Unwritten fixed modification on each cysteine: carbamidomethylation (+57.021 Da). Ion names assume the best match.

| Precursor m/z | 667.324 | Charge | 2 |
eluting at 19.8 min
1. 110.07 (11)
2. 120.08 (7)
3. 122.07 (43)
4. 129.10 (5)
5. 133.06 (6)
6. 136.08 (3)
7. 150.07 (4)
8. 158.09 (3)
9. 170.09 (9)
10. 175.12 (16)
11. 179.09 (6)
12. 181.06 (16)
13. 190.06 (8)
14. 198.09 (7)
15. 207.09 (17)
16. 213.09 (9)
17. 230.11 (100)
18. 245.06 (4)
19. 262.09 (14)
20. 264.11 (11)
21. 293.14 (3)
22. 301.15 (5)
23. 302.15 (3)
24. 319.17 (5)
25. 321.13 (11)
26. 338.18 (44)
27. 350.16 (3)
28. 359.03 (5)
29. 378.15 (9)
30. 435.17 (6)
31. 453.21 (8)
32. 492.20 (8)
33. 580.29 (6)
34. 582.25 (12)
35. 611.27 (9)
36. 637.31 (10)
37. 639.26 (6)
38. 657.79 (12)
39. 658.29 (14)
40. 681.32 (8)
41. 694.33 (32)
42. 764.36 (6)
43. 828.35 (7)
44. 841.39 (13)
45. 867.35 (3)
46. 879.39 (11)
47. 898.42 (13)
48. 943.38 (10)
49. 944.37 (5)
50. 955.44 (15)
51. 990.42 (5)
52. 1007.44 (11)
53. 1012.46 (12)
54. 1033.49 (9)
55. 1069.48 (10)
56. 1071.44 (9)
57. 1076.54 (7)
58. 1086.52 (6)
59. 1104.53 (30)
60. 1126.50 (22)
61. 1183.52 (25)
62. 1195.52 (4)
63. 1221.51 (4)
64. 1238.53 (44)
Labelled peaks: 133.06 is y1 +N | 230.11 is y2 +P | 301.15 is y3 +A | 764.36 is y8 | 1033.49 is b11 | 1104.53 is b12 +A | 213.09 is y2-NH3 | 1086.52 is b12-H2O | 1076.54 is a12 | 120.08 is Imm-F
Candidates, best first:
1. KPGETGGTFSAAPN	0.60
Observed mass: 1332.633 Da

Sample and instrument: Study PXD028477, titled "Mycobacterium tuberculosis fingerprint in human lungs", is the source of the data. The study's record names Homo sapiens and Mycobacterium tuberculosis H37Rv. Recorded for this sample: material: exhaled breath condensate; extract: total protein, trypsin digest. Proteins were subjected to digestion with trypsin. For these measurements the instrument was Q Exactive HF-X.